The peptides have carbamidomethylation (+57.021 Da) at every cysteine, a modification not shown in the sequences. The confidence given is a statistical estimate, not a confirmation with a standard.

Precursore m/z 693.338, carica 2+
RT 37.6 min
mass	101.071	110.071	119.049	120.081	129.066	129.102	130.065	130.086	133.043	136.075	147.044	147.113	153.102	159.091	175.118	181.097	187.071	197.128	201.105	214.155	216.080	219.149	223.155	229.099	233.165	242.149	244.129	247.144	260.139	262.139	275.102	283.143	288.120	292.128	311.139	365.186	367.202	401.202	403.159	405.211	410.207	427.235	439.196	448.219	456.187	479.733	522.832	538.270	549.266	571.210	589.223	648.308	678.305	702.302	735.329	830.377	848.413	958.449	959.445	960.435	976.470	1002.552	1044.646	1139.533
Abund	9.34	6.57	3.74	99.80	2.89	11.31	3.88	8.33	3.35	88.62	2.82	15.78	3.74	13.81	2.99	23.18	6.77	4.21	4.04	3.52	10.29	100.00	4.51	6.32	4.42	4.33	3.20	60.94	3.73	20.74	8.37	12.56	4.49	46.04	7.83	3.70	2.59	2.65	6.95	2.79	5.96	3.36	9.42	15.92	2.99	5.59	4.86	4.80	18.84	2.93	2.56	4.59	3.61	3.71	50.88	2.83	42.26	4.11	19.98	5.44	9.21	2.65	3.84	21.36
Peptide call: VFYQIGETWDK [firm, 99%]
Molecular formula: C66H92N14O19
Theoretical neutral mass: 1384.6663 Da
Matched intensity: 83%
Stretches of unproven order: V1-F2
Annotation:
101.071	imm. Q
120.081	imm. F
129.102	y1-H2O+
130.086	y1-NH3+
136.075	imm. Y
147.113	y1+
159.091	imm. W
187.071	GE internal
214.155	QI-CO internal
219.149	a2+
242.149	QI internal
244.129	y2-H2O+
247.144	b2+
262.139	y2+
283.143	FY-CO internal
288.120	GET internal
292.128	YQ internal
311.139	FY internal
401.202	IGET internal
403.159	TWD internal
405.211	YQI internal
410.207	b3+
439.196	FYQ internal
448.219	y3+
479.733	y8-H2O++
538.270	b4+
549.266	y4+
678.305	y5+
735.329	y6+
848.413	y7+
959.445	y8-NH3+
976.470	y8+
1139.533	y9+

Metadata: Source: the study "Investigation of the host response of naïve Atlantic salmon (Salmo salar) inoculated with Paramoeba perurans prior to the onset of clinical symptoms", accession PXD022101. Sample origin: Salmo salar. Conditions of this sample: material: blood serum. Peptides were generated by digestion with trypsin. Mass spectrometer Q Exactive, fragmentation HCD.